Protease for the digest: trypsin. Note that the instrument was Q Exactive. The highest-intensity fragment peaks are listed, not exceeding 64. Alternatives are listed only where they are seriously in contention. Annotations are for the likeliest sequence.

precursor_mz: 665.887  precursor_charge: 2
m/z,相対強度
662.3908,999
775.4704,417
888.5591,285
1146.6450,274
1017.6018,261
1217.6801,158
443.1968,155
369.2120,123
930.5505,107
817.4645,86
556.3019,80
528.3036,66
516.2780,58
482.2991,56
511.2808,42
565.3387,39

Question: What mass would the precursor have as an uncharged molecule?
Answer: 1329.759 Da, from (m/z − 1.00728) × 2.

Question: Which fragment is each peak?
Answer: internal-LPSA = 369.2120; a5 = 528.3036; b5 = 556.3019; y5 = 565.3387; y6 = 662.3908; y7 = 775.4704; y8 = 888.5591; y9 = 1017.6018; y10 = 1146.6450; y11 = 1217.6801

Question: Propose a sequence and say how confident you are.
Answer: LAEELLPSAIFK
Chance of being right: 99%

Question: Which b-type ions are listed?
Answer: b5.

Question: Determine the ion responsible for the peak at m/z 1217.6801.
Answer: The ion y11 accounts for m/z 1217.6801: the last 11 residues (AEELLPSAIFK), charge 1+.